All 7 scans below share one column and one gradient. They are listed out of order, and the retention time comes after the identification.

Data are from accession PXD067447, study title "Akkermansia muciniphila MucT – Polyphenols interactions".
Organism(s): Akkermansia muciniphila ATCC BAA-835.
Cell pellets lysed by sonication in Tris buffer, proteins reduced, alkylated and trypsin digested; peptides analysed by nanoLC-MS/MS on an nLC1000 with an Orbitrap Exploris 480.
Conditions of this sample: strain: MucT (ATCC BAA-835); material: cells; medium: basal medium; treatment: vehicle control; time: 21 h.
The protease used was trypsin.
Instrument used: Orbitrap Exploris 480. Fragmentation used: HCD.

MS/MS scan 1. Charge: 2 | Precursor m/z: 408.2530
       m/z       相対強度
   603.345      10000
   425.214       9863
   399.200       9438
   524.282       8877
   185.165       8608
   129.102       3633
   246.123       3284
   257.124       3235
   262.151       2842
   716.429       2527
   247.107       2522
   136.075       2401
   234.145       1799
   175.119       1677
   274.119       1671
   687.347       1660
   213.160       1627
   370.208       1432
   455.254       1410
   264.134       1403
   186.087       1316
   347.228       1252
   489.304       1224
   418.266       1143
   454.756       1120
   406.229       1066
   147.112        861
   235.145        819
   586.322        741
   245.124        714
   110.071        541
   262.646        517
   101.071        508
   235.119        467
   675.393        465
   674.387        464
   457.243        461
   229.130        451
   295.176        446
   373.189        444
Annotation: 147.11 is y1, 234.15 is y2, 347.23 is y3, 418.27 is y4, 489.30 is y5, 603.35 is y6, 716.43 is y7, 213.16 is b2, 129.10 is y1-H2O, 586.32 is y6-NH3, 185.17 is a2, 257.12 is internal-NAA, 370.21 is internal-INAA
Best candidate: VINAAISK, probability 99%
Elution time: 11.6 minutes

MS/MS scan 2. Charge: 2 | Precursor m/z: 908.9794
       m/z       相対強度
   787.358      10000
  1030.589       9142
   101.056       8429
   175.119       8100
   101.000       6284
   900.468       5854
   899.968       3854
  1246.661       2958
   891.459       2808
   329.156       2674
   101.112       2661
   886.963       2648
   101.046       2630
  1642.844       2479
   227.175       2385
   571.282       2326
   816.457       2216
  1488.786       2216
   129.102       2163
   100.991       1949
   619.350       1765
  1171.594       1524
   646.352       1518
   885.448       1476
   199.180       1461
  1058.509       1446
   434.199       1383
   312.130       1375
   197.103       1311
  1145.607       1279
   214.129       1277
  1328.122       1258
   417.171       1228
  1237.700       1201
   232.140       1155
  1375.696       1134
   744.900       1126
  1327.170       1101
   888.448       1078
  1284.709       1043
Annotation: 175.12 is y1, 434.20 is y4, 646.35 is y6, 816.46 is y8, 1030.59 is y10, 1145.61 is y11, 1246.66 is y12, 1375.70 is y13, 1488.79 is y14, 744.90 is y14^2+, 214.13 is b2, 329.16 is b3, 571.28 is b5, 787.36 is b7, 1058.51 is b10, 1171.59 is b11, 417.17 is y4-NH3, 197.10 is b2-NH3, 312.13 is b3-NH3, 899.97 is prec-H2O^2+, 199.18 is internal-IL-CO, 227.18 is internal-IL, 900.47 is prec-H2O^2+ isotope
Best candidate: GRDIETDTLGILVSGDR, probability 90%
Elution time: 33.8 minutes

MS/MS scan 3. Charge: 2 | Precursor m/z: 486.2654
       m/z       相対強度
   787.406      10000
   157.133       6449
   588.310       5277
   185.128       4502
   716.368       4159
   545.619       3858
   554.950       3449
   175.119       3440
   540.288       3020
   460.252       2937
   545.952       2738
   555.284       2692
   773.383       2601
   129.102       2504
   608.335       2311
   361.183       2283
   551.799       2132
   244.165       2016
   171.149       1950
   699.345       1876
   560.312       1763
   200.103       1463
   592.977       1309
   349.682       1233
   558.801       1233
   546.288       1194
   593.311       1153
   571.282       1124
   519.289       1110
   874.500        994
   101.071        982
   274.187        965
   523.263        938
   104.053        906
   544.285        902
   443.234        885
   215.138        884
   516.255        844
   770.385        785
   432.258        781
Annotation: 175.12 is y1, 361.18 is y3, 460.25 is y4, 588.31 is y5, 716.37 is y6, 787.41 is y7, 185.13 is b2, 571.28 is y5-NH3, 699.35 is y6-NH3, 349.68 is y6-H2O^2+, 770.39 is y7-NH3, 157.13 is a2, 200.10 is internal-AQ, 101.07 is Q immonium
Best candidate: ALAQQVADR, probability 99%
Elution time: 11.7 minutes

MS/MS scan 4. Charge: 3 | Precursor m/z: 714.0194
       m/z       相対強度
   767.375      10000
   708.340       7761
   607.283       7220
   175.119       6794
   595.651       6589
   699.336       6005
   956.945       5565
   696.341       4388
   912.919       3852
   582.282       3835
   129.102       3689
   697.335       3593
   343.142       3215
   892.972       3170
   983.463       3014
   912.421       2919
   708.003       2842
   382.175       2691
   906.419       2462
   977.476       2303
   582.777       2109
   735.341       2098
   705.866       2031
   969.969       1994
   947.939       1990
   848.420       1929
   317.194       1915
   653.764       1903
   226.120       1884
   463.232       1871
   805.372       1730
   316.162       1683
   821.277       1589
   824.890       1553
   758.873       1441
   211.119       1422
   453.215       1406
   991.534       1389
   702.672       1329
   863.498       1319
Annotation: 175.12 is y1, 317.19 is y3, 582.28 is y10^2+, 767.38 is y13^2+, 824.89 is y14^2+, 906.42 is y15^2+, 956.95 is y16^2+, 607.28 is b5, 735.34 is b6, 848.42 is b7, 977.48 is b8, 912.42 is b15^2+, 947.94 is b16^2+, 983.46 is b17^2+, 211.12 is b2-NH3, 708.00 is prec-H2O^3+, 708.34 is prec-NH3^3+, 912.92 is b15^2+ isotope
Best candidate: ARTYDQIETTRQCQEAAR, probability 90%
Elution time: 13.5 minutes

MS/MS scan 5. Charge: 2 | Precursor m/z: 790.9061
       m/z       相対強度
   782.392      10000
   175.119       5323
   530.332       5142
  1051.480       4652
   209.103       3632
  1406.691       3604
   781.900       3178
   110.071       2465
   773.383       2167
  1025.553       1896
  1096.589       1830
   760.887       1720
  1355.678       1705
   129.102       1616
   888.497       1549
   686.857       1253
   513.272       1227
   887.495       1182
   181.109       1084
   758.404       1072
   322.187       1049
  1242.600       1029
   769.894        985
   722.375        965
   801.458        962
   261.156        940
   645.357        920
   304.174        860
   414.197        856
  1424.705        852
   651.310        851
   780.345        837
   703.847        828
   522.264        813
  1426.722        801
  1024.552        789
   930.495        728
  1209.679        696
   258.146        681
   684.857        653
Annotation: 175.12 is y1, 530.33 is y4, 645.36 is y5, 801.46 is y6, 930.50 is y7, 686.86 is y11^2+, 722.38 is y12^2+, 209.10 is b2, 322.19 is b3, 522.26 is b5, 651.31 is b6, 780.35 is b7, 1051.48 is b9, 1406.69 is b12, 703.85 is b12^2+, 1242.60 is y10-NH3, 1355.68 is y11-NH3, 1426.72 is y12-NH3, 304.17 is b3-H2O, 181.11 is a2, 781.90 is prec-H2O^2+, 782.39 is prec-NH3^2+, 110.07 is H immonium
Best candidate: HALAEEERDLLER, probability 99%
Elution time: 22.1 minutes

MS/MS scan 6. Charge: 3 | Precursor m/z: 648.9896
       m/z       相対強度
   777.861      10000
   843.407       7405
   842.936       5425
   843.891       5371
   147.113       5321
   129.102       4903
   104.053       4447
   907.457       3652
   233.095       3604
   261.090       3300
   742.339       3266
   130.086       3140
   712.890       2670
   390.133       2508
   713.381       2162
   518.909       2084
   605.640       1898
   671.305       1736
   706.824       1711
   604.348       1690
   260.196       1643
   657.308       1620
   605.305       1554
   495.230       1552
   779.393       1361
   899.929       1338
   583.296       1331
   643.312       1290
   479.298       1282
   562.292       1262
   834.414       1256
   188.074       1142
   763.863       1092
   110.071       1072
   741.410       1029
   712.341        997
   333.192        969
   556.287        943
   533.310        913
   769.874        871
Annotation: 147.11 is y1, 260.20 is y2, 533.31 is y5, 604.35 is y6, 741.41 is y7, 712.89 is y13^2+, 842.94 is y15^2+, 562.29 is y15^3+, 907.46 is y16^2+, 605.31 is y16^3+, 261.09 is b2, 390.13 is b3, 671.31 is b11^2+, 706.82 is b12^2+, 742.34 is b13^2+, 777.86 is b14^2+, 899.93 is b16^2+, 129.10 is y1-H2O, 130.09 is y1-NH3, 834.41 is y15-NH3^2+, 233.10 is a2, 643.31 is prec-NH3^3+, 104.05 is M immonium, 110.07 is H immonium, 605.64 is y16^3+ isotope
Best candidate: MEEMKARQEAHAAAMIK, probability 99%
Elution time: 13.5 minutes

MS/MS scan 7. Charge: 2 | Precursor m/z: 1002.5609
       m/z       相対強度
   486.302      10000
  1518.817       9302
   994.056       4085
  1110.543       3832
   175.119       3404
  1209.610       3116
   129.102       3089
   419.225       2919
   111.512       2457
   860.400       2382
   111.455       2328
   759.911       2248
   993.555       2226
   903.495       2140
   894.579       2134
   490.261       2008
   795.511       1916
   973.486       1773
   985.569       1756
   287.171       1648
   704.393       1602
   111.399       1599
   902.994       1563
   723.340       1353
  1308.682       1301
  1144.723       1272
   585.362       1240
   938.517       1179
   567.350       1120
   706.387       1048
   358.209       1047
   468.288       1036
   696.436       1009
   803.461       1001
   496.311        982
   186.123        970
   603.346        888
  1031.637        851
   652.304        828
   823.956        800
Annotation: 175.12 is y1, 652.30 is y5, 723.34 is y6, 860.40 is y7, 973.49 is y8, 1110.54 is y9, 1209.61 is y10, 1308.68 is y11, 1518.82 is y13, 759.91 is y13^2+, 823.96 is y14^2+, 902.99 is y16^2+, 938.52 is y17^2+, 358.21 is b4, 486.30 is b5, 696.44 is b7, 795.51 is b8, 894.58 is b9, 1031.64 is b10, 1144.72 is b11, 468.29 is b5-H2O, 993.56 is prec-H2O^2+, 994.06 is prec-NH3^2+, 186.12 is internal-GK, 287.17 is internal-TGK, 903.50 is y16^2+ isotope
Best candidate: KATGKPLVVHLHASQFDR, probability 99%
Elution time: 14.7 minutes